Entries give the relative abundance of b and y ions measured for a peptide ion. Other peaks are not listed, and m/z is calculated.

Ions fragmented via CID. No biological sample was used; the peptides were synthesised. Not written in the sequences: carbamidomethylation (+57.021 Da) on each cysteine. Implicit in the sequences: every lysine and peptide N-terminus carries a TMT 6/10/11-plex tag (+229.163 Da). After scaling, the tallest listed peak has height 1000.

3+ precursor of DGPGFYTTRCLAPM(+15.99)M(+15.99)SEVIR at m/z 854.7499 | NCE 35
MZ:345.197 intensity:10 ion:b1+
MZ:612.814 intensity:10 ion:b9++
MZ:784.890 intensity:30 ion:b12++
MZ:833.416 intensity:1000 ion:b13++
MZ:1109.526 intensity:20 ion:y19++

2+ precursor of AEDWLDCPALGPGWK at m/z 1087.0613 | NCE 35
MZ:376.276 intensity:80 ion:y1+
MZ:430.250 intensity:50 ion:b2+
MZ:527.816 intensity:20 ion:y8++
MZ:545.277 intensity:470 ion:b3+
MZ:562.355 intensity:30 ion:y2+
MZ:619.377 intensity:20 ion:y3+
MZ:716.429 intensity:360 ion:y4+
MZ:731.356 intensity:130 ion:b4+
MZ:773.451 intensity:590 ion:y5+
MZ:844.440 intensity:190 ion:b5+
MZ:886.535 intensity:200 ion:y6+
MZ:936.961 intensity:60 ion:y14++
MZ:957.572 intensity:80 ion:y7+
MZ:959.467 intensity:1000 ion:b6+
MZ:1054.625 intensity:370 ion:y8+
MZ:1119.498 intensity:210 ion:b7+
MZ:1214.655 intensity:660 ion:y9+
MZ:1216.551 intensity:100 ion:b8+
MZ:1287.588 intensity:140 ion:b9+
MZ:1329.682 intensity:140 ion:y10+
MZ:1400.672 intensity:270 ion:b10+
MZ:1442.766 intensity:50 ion:y11+
MZ:1457.693 intensity:260 ion:b11+
MZ:1611.767 intensity:40 ion:b13+
MZ:1628.846 intensity:180 ion:y12+
MZ:1743.873 intensity:20 ion:y13+
MZ:1797.847 intensity:20 ion:b14+

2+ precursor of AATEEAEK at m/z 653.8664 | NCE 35
MZ:301.207 intensity:420 ion:b1+
MZ:353.203 intensity:10 ion:y4++
MZ:372.244 intensity:310 ion:b2+
MZ:376.276 intensity:710 ion:y1+
MZ:417.724 intensity:20 ion:y5++
MZ:468.248 intensity:60 ion:y6++
MZ:473.292 intensity:220 ion:b3+
MZ:503.766 intensity:140 ion:y7++
MZ:505.318 intensity:330 ion:y2+
MZ:576.355 intensity:1000 ion:y3+
MZ:602.335 intensity:470 ion:b4+
MZ:705.398 intensity:350 ion:y4+
MZ:731.377 intensity:490 ion:b5+
MZ:802.414 intensity:240 ion:b6+
MZ:834.441 intensity:270 ion:y5+
MZ:931.457 intensity:470 ion:b7+
MZ:935.488 intensity:400 ion:y6+
MZ:1006.525 intensity:370 ion:y7+

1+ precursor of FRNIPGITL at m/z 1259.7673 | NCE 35
MZ:377.239 intensity:151 ion:b1+
MZ:500.308 intensity:151 ion:y5+
MZ:533.340 intensity:576 ion:b2+
MZ:613.392 intensity:61 ion:y6+
MZ:647.383 intensity:939 ion:b3+
MZ:727.435 intensity:30 ion:y7+
MZ:760.467 intensity:788 ion:b4+
MZ:857.519 intensity:30 ion:b5+
MZ:883.536 intensity:273 ion:y8+
MZ:914.541 intensity:303 ion:b6+
MZ:1027.625 intensity:455 ion:b7+
MZ:1128.673 intensity:1000 ion:b8+

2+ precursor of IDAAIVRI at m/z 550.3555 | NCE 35
MZ:288.203 intensity:30 ion:y2+
MZ:343.254 intensity:150 ion:b1+
MZ:387.271 intensity:70 ion:y3+
MZ:458.281 intensity:1000 ion:b2+
MZ:484.808 intensity:690 ion:b7++
MZ:500.355 intensity:130 ion:y4+
MZ:529.318 intensity:240 ion:b3+
MZ:571.393 intensity:50 ion:y5+
MZ:600.355 intensity:250 ion:b4+
MZ:642.430 intensity:970 ion:y6+
MZ:713.440 intensity:570 ion:b5+
MZ:757.457 intensity:300 ion:y7+
MZ:812.508 intensity:250 ion:b6+

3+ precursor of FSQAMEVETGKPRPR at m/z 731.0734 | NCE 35
MZ:272.172 intensity:130 ion:y2+
MZ:377.239 intensity:196 ion:b1+
MZ:441.795 intensity:43 ion:y5++
MZ:464.271 intensity:87 ion:b2+
MZ:470.306 intensity:87 ion:y6++
MZ:520.830 intensity:913 ion:y7++
MZ:525.326 intensity:217 ion:y4+
MZ:585.351 intensity:65 ion:y8++
MZ:592.329 intensity:196 ion:b3+
MZ:634.885 intensity:1000 ion:y9++
MZ:663.366 intensity:348 ion:b4+
MZ:699.407 intensity:152 ion:y10++
MZ:764.927 intensity:109 ion:y11++
MZ:794.407 intensity:261 ion:b5+
MZ:800.446 intensity:87 ion:y12++
MZ:833.947 intensity:761 ion:b11++
MZ:864.475 intensity:65 ion:y13++
MZ:882.583 intensity:109 ion:y5+
MZ:907.991 intensity:370 ion:y14++
MZ:923.449 intensity:761 ion:b6+
MZ:939.605 intensity:478 ion:y6+
MZ:960.524 intensity:304 ion:b13++
MZ:1009.051 intensity:543 ion:b14++
MZ:1022.518 intensity:196 ion:b7+
MZ:1040.653 intensity:87 ion:y7+
MZ:1151.560 intensity:413 ion:b8+
MZ:1169.695 intensity:43 ion:y8+
MZ:1252.608 intensity:43 ion:b9+
MZ:1268.764 intensity:22 ion:y9+
MZ:1309.630 intensity:22 ion:b10+

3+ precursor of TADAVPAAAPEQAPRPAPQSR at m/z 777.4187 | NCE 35
MZ:331.218 intensity:40 ion:b1+
MZ:402.255 intensity:40 ion:b2+
MZ:454.757 intensity:30 ion:y8++
MZ:487.262 intensity:30 ion:y4+
MZ:490.275 intensity:20 ion:y9++
MZ:517.282 intensity:430 ion:b3+
MZ:554.305 intensity:300 ion:y10++
MZ:588.319 intensity:280 ion:b4+
MZ:655.352 intensity:140 ion:y6+
MZ:667.352 intensity:90 ion:y12++
MZ:687.387 intensity:530 ion:b5+
MZ:702.871 intensity:40 ion:y13++
MZ:738.389 intensity:30 ion:y14++
MZ:822.434 intensity:930 ion:y16++
MZ:838.452 intensity:70 ion:b15++
MZ:855.477 intensity:40 ion:b7+
MZ:871.968 intensity:120 ion:y17++
MZ:907.487 intensity:1000 ion:y18++
MZ:908.506 intensity:230 ion:y8+
MZ:922.497 intensity:30 ion:b17++
MZ:926.514 intensity:70 ion:b8+
MZ:965.000 intensity:130 ion:y19++
MZ:979.543 intensity:10 ion:y9+
MZ:997.552 intensity:130 ion:b9+
MZ:1000.519 intensity:170 ion:y20++
MZ:1035.052 intensity:20 ion:b19++
MZ:1078.568 intensity:70 ion:b20++
MZ:1223.647 intensity:40 ion:b11+
MZ:1333.697 intensity:10 ion:y12+

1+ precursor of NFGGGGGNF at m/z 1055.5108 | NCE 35
MZ:344.213 intensity:180 ion:b1+
MZ:491.282 intensity:320 ion:b2+
MZ:508.215 intensity:10 ion:y6+
MZ:548.303 intensity:290 ion:b3+
MZ:565.237 intensity:20 ion:y7+
MZ:605.324 intensity:250 ion:b4+
MZ:662.346 intensity:280 ion:b5+
MZ:712.305 intensity:100 ion:y8+
MZ:719.367 intensity:310 ion:b6+
MZ:776.389 intensity:330 ion:b7+
MZ:890.432 intensity:1000 ion:b8+